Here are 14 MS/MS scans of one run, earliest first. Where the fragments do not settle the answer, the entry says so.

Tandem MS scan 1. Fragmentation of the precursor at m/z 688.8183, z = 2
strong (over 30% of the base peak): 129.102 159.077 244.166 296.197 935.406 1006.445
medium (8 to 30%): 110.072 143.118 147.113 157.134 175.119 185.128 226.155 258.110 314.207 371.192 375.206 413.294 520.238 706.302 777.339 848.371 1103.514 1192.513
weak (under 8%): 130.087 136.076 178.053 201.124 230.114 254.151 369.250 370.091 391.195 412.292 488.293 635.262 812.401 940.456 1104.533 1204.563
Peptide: LAE[Carbamidomethyl]ASAAADESER, probability 0.90
Fragment assignments: 157.134 a2, 175.119 y1, 185.128 b2, 230.114 internal ASA, 258.110 internal AAD, 371.192 b3, 391.195 y3, 520.238 y4, 635.262 y5, 706.302 y6, 777.339 y7, 848.371 y8, 935.406 y9, 1006.445 y10, 1192.513 y11

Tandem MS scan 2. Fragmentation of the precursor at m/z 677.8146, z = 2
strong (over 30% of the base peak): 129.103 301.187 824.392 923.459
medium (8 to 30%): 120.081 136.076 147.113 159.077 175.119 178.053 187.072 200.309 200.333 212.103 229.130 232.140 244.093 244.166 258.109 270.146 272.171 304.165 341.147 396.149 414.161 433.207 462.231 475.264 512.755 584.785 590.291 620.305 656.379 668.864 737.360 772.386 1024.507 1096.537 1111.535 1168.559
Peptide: DAGSTVSFDKD[Carbamidomethyl]R, probability 0.55; else DAGSTVSFDK[Carbamidomethyl]DR, probability 0.15
Fragment assignments (best match): 120.081 Imm-F, 159.077 a2, 175.119 y1, 187.072 b2, 244.093 b3, 414.161 b5-H2O, 462.231 y7^2, 475.264 y3, 512.755 y8^2, 584.785 y10^2, 590.291 y4, 620.305 y11^2, 737.360 y5, 824.392 y6, 923.459 y7, 1024.507 y8, 1111.535 y9, 1168.559 y10

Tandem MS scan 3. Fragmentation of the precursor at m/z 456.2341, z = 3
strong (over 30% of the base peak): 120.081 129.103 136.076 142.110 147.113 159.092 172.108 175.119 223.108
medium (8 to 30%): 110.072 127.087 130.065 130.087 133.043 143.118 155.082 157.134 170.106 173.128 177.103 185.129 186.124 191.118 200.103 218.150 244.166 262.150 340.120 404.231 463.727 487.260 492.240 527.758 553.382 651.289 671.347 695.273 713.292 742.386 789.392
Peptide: [Carbamidomethyl]-AAIAGHDGNVWAK, probability 0.70
Fragment assignments: 110.072 Imm-H, 129.103 y1-H2O, 130.087 y1-NH3, 147.113 y1, 159.092 Imm-W, 172.108 a2, 200.103 b2, 218.150 y2, 404.231 y3, 463.727 y8^2, 492.240 y9^2, 527.758 y10^2, 789.392 y7

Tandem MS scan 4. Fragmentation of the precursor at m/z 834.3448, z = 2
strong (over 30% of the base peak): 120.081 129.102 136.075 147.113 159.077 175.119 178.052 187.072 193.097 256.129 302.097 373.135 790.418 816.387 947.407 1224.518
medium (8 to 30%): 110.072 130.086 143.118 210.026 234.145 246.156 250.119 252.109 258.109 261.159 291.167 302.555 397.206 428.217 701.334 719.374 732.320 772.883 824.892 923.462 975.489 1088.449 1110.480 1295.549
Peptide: DADAANYSQD[Carbamidomethyl]YYSK, probability 0.75
Fragment assignments: 129.102 y1-H2O, 130.086 y1-NH3, 136.075 Imm-Y, 147.113 y1, 159.077 a2, 187.072 b2, 234.145 y2, 258.109 internal ADA, 302.097 b3, 373.135 b4, 397.206 y3, 732.320 y5, 947.407 y7, 1110.480 y8, 1224.518 y9, 1295.549 y10

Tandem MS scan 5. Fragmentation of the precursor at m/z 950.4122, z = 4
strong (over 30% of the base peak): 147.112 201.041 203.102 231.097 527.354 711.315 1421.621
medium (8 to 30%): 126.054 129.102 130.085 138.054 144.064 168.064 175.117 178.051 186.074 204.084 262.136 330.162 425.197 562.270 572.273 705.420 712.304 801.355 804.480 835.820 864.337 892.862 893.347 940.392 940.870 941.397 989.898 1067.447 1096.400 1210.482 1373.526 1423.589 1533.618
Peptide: TEVNGDIDKKDDSGNETGAGENEPEEEHEVFYDK as its M+2 isotope, probability 0.45; else TEVN[Deamidated]GDIDKKDDSGNETGAGENEPEEEHEVFYDK as its M+1 isotope, probability 0.10
Fragment assignments (best match): 129.102 y1-H2O, 130.085 y1-NH3, 147.112 y1, 203.102 a2, 231.097 b2, 262.136 y2, 330.162 b3, 425.197 y3, 572.273 y4, 711.315 y11^2, 712.304 b7-NH3, 1421.621 y11, 1533.618 y12-NH3

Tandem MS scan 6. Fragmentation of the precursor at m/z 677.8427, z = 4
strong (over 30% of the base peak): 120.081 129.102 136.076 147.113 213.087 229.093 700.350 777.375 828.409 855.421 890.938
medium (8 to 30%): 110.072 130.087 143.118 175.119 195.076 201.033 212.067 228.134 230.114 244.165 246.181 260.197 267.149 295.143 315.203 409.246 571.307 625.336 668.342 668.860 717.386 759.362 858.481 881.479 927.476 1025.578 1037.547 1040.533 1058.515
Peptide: KLEEAEQVAGVADQDDKSTANVYVK as its M+1 isotope, probability 0.90
Fragment assignments: 129.102 y1-H2O, 130.087 y1-NH3, 136.076 Imm-Y, 147.113 y1, 228.134 internal QV, 246.181 y2, 409.246 y3, 571.307 b5, 700.350 b6, 777.375 y14^2, 828.409 b7, 855.421 y16^2, 881.479 y8, 890.938 y17^2, 927.476 b8

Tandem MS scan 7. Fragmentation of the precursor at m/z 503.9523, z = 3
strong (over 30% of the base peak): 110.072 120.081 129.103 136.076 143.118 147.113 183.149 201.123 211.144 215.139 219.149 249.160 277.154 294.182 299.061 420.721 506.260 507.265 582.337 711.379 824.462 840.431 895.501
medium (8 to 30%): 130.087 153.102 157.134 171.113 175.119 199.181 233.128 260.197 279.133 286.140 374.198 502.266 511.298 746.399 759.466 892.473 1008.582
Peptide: [Carbamidomethyl]-APLYLALEAHNLK, probability 0.75
Fragment assignments: 110.072 Imm-H, 129.103 y1-H2O, 130.087 y1-NH3, 136.076 Imm-Y, 147.113 y1, 260.197 y2, 502.266 b4, 511.298 y4, 582.337 y5, 711.379 y6, 824.462 y7, 895.501 y8, 1008.582 y9

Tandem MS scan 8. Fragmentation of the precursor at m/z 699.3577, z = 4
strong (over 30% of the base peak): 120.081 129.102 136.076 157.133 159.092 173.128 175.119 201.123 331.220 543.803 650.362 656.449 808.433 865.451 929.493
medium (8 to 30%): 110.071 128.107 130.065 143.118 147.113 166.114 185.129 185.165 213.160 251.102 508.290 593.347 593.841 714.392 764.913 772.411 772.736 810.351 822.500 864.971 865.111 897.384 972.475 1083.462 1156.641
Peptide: VTDYAEEKEISTQNVAGAISAIGDRR as its M+1 isotope, probability 0.99
Fragment assignments: 136.076 Imm-Y, 157.133 internal AI-CO, 166.114 y2^2, 173.128 a2, 175.119 y1, 185.129 internal AI, 201.123 b2, 331.220 y2, 508.290 y10^2, 543.803 y11^2, 593.347 y12^2, 650.362 y13^2, 714.392 y14^2, 764.913 y15^2, 772.411 y22^3, 808.433 y16^2, 864.971 y17^2, 865.111 y24^3, 865.451 y24^3+i, 929.493 y18^2

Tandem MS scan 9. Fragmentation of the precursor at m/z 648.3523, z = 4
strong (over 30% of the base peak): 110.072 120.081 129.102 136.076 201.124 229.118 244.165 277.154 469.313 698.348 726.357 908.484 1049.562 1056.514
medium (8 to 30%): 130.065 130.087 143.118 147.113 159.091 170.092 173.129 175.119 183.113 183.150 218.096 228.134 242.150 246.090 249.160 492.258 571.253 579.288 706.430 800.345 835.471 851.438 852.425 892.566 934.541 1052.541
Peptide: IRHDDTLVEYVNNQPLSVVHIK as its M+1 isotope, probability 0.60
Fragment assignments: 110.072 Imm-H, 129.102 y1-H2O, 130.087 y1-NH3, 136.076 Imm-Y, 147.113 y1, 851.438 b7, 892.566 y8

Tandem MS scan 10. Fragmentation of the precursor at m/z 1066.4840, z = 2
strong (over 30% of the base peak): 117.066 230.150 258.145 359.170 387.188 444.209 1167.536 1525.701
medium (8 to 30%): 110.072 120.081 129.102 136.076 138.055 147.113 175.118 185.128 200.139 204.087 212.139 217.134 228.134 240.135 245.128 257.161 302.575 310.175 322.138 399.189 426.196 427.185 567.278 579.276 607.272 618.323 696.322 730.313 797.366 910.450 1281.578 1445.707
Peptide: [Carbamidomethyl]-SLEGYPFNPC[Carbamidomethyl]LTEEQYK, probability 0.75
Fragment assignments: 117.066 a1, 120.081 Imm-F, 129.102 y1-H2O, 136.076 Imm-Y, 147.113 y1, 217.134 internal PF-CO, 230.150 a2, 240.135 b2-H2O, 245.128 internal PF, 258.145 b2, 310.175 y2, 359.170 internal PFN, 387.188 b3, 426.196 b4-H2O, 444.209 b4, 567.278 y4, 579.276 a5, 607.272 b5, 696.322 y5, 730.313 internal PC[Carbamidomethyl]LTEE, 797.366 y6, 910.450 y7, 1167.536 y9, 1281.578 y10, 1525.701 y12

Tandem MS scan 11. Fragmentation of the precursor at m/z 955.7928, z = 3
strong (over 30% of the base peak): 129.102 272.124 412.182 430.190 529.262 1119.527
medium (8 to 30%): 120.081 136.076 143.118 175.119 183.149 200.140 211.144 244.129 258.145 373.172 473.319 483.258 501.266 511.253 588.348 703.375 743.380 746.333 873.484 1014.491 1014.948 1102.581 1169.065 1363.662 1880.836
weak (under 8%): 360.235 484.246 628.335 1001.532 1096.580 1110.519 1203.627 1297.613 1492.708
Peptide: [Carbamidomethyl]-VDTGVVPLFGSEDEC[Carbamidomethyl]TTQGLDDLGKR, probability 0.70
Fragment assignments: 120.081 Imm-F, 129.102 a1, 175.119 y1, 183.149 internal PL-CO, 211.144 internal PL, 244.129 a2, 258.145 internal TGV, 272.124 b2, 360.235 y3, 373.172 b3, 412.182 b4-H2O, 430.190 b4, 473.319 y4, 501.266 y9^2, 511.253 b5-H2O, 529.262 b5, 588.348 y5, 628.335 b6, 703.375 y6, 873.484 y8, 1001.532 y9, 1102.581 y10, 1110.519 y20-H2O^2, 1119.527 y20^2, 1169.065 y21^2, 1203.627 y11, 1297.613 y24^2, 1363.662 y12, 1492.708 y13, 1880.836 y17

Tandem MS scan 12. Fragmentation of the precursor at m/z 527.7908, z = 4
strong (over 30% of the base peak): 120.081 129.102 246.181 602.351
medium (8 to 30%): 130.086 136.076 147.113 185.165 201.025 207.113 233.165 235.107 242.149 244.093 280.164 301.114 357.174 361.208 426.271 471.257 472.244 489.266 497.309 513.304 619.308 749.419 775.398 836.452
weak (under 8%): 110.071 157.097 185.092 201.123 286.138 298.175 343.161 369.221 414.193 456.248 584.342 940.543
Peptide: DFKVEGVKPSLASFLQDVK as its M+1 isotope, probability 0.99
Fragment assignments: 120.081 Imm-F, 129.102 y1-H2O, 130.086 y1-NH3, 147.113 y1, 157.097 internal GV, 185.092 internal PS, 201.123 internal SL, 235.107 a2, 242.149 internal LQ, 244.093 internal QD, 246.181 y2, 280.164 internal PSL-H2O, 286.138 internal VEG, 298.175 internal PSL, 343.161 internal QDV, 357.174 internal LQD, 361.208 y3, 426.271 internal KPSL, 456.248 internal LQDV, 471.257 y4-H2O, 472.244 y4-NH3, 489.266 y4, 584.342 y5-H2O, 602.351 y5, 619.308 b5, 749.419 y6, 775.398 b7, 836.452 y7

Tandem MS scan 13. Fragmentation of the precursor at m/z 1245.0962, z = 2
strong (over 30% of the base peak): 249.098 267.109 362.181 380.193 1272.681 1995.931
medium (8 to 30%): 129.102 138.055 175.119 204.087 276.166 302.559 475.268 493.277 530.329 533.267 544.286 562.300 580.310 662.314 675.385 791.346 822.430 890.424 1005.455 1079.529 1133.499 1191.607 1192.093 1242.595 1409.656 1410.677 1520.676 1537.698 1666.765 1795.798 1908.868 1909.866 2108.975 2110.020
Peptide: EHLISLEEQYLQDVEEQETR as its M+1 isotope, probability 0.99
Fragment assignments: 175.119 y1, 249.098 b2-H2O, 267.109 b2, 276.166 y2, 362.181 b3-H2O, 380.193 b3, 475.268 b4-H2O, 493.277 b4, 533.267 y4, 562.300 b5-H2O, 580.310 b5, 662.314 y5, 675.385 b6-H2O, 791.346 y6, 822.430 b7, 890.424 y7, 1005.455 y8, 1079.529 b9, 1133.499 y9, 1242.595 b10, 1409.656 y11, 1520.676 y12-NH3, 1537.698 y12, 1666.765 y13, 1795.798 y14, 1908.868 y15, 1909.866 y15+i, 1995.931 y16, 2108.975 y17

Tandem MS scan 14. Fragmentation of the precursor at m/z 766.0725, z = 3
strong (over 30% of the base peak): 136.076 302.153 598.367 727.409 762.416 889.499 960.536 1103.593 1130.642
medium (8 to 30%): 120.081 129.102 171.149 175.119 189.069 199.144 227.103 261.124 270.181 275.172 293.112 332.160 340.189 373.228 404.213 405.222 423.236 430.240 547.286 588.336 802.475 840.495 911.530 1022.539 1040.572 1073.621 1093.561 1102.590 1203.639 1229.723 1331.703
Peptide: AHTLPELPYAYEALEPVINR, probability 0.99
Fragment assignments: 136.076 Imm-Y, 175.119 y1, 227.103 internal PE, 261.124 internal PY, 293.112 internal YE, 332.160 internal PYA, 340.189 internal LPE, 405.222 b4-H2O, 423.236 b4, 430.240 b8^2, 547.286 b10^2, 598.367 y5, 727.409 y6, 762.416 b7, 840.495 y7, 911.530 y8, 1022.539 b9, 1040.572 y9, 1093.561 b10, 1203.639 y10

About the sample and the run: The sample was sourced from Tenebrio molitor. The study profiles the proteomes of adult yellow mealworm gonads to follow reproductive ageing. Ovaries and testes were taken from one eclosion cohort at 1, 20 and 50 days after eclosion: newly emerged adults, peak oviposition and post-peak. Conditions of this sample: material: ovary; time: 1 days post-eclosion. Enzyme: trypsin. Tandem mass spectra were obtained on Q Exactive HF by means of HCD fragmentation.